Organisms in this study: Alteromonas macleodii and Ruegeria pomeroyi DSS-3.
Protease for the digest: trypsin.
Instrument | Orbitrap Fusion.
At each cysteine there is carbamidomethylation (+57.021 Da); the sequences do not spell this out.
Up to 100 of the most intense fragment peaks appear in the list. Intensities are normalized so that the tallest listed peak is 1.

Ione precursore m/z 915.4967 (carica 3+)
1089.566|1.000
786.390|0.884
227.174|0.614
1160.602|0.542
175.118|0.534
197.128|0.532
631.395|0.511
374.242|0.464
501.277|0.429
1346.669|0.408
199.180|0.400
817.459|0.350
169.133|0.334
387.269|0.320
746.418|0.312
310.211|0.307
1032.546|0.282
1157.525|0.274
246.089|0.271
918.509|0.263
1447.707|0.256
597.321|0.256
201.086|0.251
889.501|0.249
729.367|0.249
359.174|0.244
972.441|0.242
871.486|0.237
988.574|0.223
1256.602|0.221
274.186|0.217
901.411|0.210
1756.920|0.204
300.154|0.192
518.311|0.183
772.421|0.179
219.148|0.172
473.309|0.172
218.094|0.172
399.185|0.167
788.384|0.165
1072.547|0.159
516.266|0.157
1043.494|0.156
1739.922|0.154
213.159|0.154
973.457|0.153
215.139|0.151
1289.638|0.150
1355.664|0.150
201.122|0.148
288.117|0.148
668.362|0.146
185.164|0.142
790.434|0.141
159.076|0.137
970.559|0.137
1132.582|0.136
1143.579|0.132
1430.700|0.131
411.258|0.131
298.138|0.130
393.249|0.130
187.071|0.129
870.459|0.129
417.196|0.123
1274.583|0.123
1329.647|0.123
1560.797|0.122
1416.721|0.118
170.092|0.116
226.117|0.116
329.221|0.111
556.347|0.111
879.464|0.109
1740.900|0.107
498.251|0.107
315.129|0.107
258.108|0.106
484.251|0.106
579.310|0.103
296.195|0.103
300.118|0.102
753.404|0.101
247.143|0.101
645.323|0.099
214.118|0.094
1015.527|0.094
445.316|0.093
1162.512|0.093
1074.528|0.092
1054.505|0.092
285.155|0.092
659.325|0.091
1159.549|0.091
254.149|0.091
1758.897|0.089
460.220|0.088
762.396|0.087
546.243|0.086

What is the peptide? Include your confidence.
1) LLFVTDTVVPVLTGEAGNTADLMLVR: 90%

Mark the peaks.
1089.57 y10, 227.17 b2, 1160.60 y11, 175.12 y1, 197.13 internal VP, 631.40 y5, 374.24 b3, 501.28 y4-NH3, 1346.67 y13, 199.18 a2, 817.46 y7, 169.13 internal VP-CO, 387.27 y3, 746.42 y6, 310.21 internal PVL, 1032.55 y9, 918.51 y8, 1447.71 y14, 597.32 internal PVLTGE, 201.09 internal EA, 889.50 b8, 871.49 b8-H2O, 988.57 b9, 274.19 y2, 1756.92 y17, 300.15 internal ADL, 518.31 y4, 772.42 b7-H2O, 219.15 internal FV-CO, 473.31 b4, 1072.55 y10-NH3, 213.16 internal VL, 215.14 internal LT, 1289.64 y12, 201.12 internal VT, 288.12 internal TGE, 185.16 internal VL-CO, 790.43 b7, 159.08 internal TG, 970.56 b9-H2O, 1143.58 y11-NH3, 1430.70 y14-NH3, 411.26 internal PVLT, 187.07 internal GE, 870.46 y17-NH3++, 417.20 internal VTDT, 1329.65 y13-NH3, 1560.80 y15, 556.35 b5-H2O, 315.13 internal GEAG, 258.11 internal GEA, 296.20 internal VVP, 247.14 internal FV, 645.32 y12++, 1015.53 y9-NH3, 445.32 a4
Another precursor seems to contribute: NMITGAAQMDGAILVVNAADGPMPQTR (3+), giving 246.09 b2, 359.17 b3, 460.22 b4, 729.37 y6, 786.39 y7, 901.41 y8, 1043.49 y10, 1157.53 y11, 1256.60 y12, 1274.58 b13, 1355.66 y13